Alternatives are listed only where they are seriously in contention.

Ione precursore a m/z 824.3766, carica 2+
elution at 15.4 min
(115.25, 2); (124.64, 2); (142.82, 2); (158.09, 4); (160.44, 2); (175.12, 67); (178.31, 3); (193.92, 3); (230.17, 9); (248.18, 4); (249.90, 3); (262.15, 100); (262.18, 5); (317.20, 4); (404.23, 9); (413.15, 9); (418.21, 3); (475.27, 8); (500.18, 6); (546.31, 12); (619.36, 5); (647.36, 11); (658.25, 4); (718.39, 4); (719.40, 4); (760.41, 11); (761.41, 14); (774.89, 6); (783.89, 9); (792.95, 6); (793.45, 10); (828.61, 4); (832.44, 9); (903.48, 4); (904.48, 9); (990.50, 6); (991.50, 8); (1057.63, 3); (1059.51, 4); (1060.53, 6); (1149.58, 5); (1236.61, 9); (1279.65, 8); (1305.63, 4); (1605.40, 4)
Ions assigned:
  158.09 y1-17
  175.12 y1
  230.17 whole tag
  262.15 y2
  317.20 b1
  404.23 b2
  413.15 y3
  475.27 b3
  500.18 y4
  546.31 b4
  619.36 a5
  647.36 b5
  658.25 y6
  718.39 b6
  832.44 b7
  903.48 b8
  990.50 b9
  991.50 b9 M+1
  1059.51 b10-18
  1060.53 b10-17
Best candidate: [+229.1629]-SSAATANASSASC[+47.9847]SR, high, 90%
Modifications: a TMT 6/10/11-plex tag on the N-terminus and trioxidation on C13
Calculated mass: 1646.7369 Da
Explained intensity: 69%
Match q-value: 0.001
Protein's organism: Mus musculus

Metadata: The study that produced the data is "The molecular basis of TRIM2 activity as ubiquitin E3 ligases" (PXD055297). Organisms in this study: Homo sapiens and Mus musculus. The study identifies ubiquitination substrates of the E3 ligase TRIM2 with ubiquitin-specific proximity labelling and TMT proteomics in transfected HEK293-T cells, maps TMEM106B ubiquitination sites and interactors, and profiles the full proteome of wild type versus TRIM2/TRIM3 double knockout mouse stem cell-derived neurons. The sample: method: TMT isobaric labelling, high pH reversed-phase fractionation, nanoLC-MS/MS DDA; fraction: fraction 3. Digestion of the proteins employed trypsin. Fragmentation by HCD.